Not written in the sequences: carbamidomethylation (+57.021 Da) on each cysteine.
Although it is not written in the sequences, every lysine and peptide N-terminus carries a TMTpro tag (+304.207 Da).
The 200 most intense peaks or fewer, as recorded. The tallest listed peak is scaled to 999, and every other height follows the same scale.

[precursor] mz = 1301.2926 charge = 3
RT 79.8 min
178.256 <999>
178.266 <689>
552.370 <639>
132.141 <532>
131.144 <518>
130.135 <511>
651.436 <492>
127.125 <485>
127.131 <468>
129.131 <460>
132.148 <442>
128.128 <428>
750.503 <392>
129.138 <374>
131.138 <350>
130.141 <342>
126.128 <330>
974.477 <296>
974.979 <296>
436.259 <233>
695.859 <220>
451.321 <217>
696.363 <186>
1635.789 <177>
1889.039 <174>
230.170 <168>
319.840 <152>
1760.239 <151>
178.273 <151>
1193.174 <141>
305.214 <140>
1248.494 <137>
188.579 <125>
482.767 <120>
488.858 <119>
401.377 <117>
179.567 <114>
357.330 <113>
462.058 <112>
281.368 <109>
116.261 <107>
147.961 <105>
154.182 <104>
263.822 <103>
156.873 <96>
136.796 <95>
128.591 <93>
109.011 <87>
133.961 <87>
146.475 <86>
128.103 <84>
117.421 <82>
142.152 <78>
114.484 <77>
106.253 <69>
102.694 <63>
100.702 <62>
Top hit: MGPFVERGPDEAIEDGEEGSEDDAEWVVTK [60%]
Measured neutral mass: 3900.856 Da
Fragment ions:
451.321,y1
552.370,y2
651.436,y3
750.503,y4
436.259,b1
695.859,b10 2+
974.477,b15 2+
305.214,whole tag
126.128,reporter
127.125,reporter
127.131,reporter
128.128,reporter
129.131,reporter
129.138,reporter
130.135,reporter
130.141,reporter
131.138,reporter
131.144,reporter
132.141,reporter
132.148,reporter
696.363,b10 2+ M+1
974.979,b15 2+ M+1

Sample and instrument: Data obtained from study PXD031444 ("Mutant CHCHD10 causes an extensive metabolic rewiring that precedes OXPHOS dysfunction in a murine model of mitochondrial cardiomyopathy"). Species sampled: Mus musculus. Protein cleavage by trypsin. Peptides were fragmented with HCD and the spectra were recorded on Orbitrap Fusion Lumos.